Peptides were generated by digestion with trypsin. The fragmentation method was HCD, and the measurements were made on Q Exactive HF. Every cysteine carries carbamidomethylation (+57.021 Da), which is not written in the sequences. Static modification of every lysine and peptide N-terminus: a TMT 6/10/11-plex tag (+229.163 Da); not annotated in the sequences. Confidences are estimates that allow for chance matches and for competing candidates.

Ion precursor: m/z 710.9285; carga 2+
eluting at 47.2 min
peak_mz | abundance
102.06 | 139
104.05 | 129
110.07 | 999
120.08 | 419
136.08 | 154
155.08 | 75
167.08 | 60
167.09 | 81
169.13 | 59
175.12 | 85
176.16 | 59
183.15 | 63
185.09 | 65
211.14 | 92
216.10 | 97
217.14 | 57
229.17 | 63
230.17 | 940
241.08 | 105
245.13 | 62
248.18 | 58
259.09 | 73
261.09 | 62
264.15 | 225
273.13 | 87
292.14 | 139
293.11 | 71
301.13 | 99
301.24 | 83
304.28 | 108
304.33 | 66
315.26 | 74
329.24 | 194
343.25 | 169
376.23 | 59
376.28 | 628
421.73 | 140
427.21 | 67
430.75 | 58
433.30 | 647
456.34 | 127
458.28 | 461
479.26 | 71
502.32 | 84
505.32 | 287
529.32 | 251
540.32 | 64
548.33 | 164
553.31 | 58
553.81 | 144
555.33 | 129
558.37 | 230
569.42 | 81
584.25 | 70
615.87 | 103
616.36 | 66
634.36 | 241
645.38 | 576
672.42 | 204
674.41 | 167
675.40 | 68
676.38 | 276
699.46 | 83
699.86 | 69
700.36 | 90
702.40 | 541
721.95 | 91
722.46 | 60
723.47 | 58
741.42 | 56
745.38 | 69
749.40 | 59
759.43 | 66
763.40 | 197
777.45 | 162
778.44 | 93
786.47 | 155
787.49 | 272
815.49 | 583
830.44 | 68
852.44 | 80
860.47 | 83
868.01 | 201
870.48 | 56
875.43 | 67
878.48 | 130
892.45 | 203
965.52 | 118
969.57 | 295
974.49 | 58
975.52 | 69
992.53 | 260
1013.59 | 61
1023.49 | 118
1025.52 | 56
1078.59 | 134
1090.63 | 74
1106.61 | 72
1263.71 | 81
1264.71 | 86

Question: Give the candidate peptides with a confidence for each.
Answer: {"ILIM[Oxidation]AEEK": "99%"}

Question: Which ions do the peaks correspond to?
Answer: 102.06 [Imm-E], 104.05 [Imm-M], 230.17 [whole tag], 315.26 [a1], 343.25 [b1], 376.28 [y1], 456.34 [b2], 505.32 [y2], 569.42 [b3], 616.36 [y3-H2O], 634.36 [y3], 702.40 [precursor-NH3++], 787.49 [b5], 852.44 [y5], 965.52 [y6], 1078.59 [y7]
Likely co-fragmented peptide: VAEFTTNLMEEEEK/3 at m/z 710.04, with 529.32 [b3], 676.38 [b4], 763.40 [y4], 878.48 [b6], 892.45 [y5], 992.53 [b7], 1023.49 [y6]